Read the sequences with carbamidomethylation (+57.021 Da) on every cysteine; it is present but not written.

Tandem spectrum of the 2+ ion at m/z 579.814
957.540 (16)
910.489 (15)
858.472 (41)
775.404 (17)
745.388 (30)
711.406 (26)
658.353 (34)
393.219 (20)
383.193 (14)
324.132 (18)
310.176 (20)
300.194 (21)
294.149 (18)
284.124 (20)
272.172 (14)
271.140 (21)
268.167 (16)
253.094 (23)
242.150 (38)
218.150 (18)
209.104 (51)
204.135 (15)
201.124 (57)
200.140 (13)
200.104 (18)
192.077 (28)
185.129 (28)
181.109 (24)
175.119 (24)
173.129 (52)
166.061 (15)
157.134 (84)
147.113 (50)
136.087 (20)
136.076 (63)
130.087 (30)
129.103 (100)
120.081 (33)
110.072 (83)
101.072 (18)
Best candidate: AIGAAPDAVVM[Oxidation]K
Confidence: secure, 99%
Calculated monoisotopic mass: 1157.6114 Da
Protein: ATP synthase subunit F (NCU05220, Q7S8I6)
Organism: Neurospora crassa
Precursor neutral mass: 1157.613 Da
Stretches of unproven order: A1-I2, P6-V9
Fragment annotation:
* 129.103 = y1-H2O
* 130.087 = y1-NH3
* 147.113 = y1
* 157.134 = a2
* 185.129 = b2
* 200.104 = internal-GAA
* 242.150 = b3
* 284.124 = internal-APD
* 294.149 = y2
* 383.193 = internal-PDAV
* 393.219 = y3
* 711.406 = y7-CH4SO
* 775.404 = y7

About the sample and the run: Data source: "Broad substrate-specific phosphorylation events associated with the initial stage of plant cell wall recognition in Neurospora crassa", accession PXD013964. Organism(s): Neurospora crassa. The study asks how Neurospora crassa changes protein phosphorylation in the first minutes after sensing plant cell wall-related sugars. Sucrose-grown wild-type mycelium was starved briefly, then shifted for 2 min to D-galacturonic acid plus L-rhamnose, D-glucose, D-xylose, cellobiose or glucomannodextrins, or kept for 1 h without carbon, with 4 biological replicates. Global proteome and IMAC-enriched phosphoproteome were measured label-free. Conditions of this sample: strain: FGSC 2489; genotype: wild type; medium: Vogel's salts, pre-grown on 2% sucrose; treatment: cellobiose; dose: 0.5%; time: 2 minute. Proteins were cut into peptides with trypsin. Acquisition instrument: Q Exactive.